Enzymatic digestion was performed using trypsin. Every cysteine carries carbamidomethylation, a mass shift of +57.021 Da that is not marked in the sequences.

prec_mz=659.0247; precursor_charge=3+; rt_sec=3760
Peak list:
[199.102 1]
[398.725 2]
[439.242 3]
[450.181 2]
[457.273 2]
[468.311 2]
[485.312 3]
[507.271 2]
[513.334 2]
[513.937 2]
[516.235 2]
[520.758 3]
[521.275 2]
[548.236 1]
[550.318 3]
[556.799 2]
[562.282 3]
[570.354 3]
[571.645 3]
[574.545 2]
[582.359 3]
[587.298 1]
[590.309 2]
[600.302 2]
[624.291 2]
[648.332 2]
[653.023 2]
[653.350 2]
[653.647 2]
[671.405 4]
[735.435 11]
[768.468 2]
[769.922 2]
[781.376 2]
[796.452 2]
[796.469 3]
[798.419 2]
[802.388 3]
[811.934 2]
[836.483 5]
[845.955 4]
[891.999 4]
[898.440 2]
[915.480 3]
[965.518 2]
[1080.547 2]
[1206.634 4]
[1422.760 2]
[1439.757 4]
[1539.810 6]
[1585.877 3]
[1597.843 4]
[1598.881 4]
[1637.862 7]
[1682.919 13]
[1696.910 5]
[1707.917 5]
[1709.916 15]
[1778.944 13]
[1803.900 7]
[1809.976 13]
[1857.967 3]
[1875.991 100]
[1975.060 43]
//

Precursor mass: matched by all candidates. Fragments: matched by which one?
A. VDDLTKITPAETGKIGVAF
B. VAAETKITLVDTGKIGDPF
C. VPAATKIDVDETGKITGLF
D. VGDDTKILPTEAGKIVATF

Selected: C, VPAATKIDVDETGKITGLF. Looking at matched b and y ions, we get 2 for A, 2 for B, 14 for C and 5 for D.

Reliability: 99%
Fragment matches: 550.318 -> y5, 735.435 -> y7, 836.483 -> y8, 965.518 -> y9, 1080.547 -> y10, 590.309 -> y11^2, 1707.917 -> y16, 1778.944 -> y17, 1875.991 -> y18, 796.452 -> b8, 398.725 -> b8^2, 769.922 -> b15^2, 1696.910 -> b17, 1809.976 -> b18, 845.955 -> y16-NH3^2, 1857.967 -> y18-H2O, 811.934 -> b16-NH3^2, 653.023 -> precursor-H2O^3, 653.350 -> precursor-NH3^3, 1975.060 -> precursor, 582.359 -> int(PAATKI)